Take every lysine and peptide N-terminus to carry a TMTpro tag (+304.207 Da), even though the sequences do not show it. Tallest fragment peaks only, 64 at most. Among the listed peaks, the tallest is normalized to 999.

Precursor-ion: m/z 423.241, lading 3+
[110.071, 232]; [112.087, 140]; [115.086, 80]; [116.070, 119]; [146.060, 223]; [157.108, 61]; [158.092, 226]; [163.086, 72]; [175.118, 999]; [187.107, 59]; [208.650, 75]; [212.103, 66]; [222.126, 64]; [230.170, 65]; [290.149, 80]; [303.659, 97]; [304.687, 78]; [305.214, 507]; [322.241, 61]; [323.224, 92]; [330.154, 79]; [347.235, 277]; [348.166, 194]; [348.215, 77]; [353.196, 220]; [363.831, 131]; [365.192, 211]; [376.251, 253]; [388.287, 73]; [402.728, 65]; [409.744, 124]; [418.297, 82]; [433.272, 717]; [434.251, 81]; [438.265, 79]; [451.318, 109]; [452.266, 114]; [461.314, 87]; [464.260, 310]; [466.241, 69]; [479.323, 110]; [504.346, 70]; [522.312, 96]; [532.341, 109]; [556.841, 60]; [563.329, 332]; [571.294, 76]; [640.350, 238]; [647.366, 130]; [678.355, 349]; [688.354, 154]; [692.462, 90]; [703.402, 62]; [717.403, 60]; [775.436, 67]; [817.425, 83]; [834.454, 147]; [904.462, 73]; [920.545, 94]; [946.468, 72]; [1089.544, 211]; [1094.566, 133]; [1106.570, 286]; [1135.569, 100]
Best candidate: ERDVVW[Trp->Kynurenin]R
Match confidence: strong
Formula: C49[13C]7H91N15[15N]2O16
Bonds covered: 6 of 6
From protein: Titin (Ttn, A2ASS6)
Position in protein: 13028-13034
Observed mass: 1266.701 Da
Stretches of unproven order: none
Ion assignments: {"y1 +R": 175.118, "y2 +W[Trp->Kynurenin]": 365.192, "y3 +V": 464.260, "y4 +V": 563.329, "y5 +D": 678.355, "y6 +R": 834.454, "b1 +E": 434.251, "b3^2+ +RD": 353.196, "b4^2+ +V": 402.728, "b5^2+ +V": 452.266, "y1-H2O": 157.108, "y1-NH3": 158.092, "y2-NH3": 348.166, "y6-NH3": 817.425, "b3-NH3": 688.354, "Imm-R-NH3": 112.087, "cleaved tag": 305.214}

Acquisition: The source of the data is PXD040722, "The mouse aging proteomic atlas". This one is from Mus musculus. Experimental condition: strain: C57BL/6J; genotype: wild type; mixed in run: ages 6, 15, 24 and 30 months. Cleavage enzyme: trypsin. Instrument of acquisition: Orbitrap Fusion Lumos.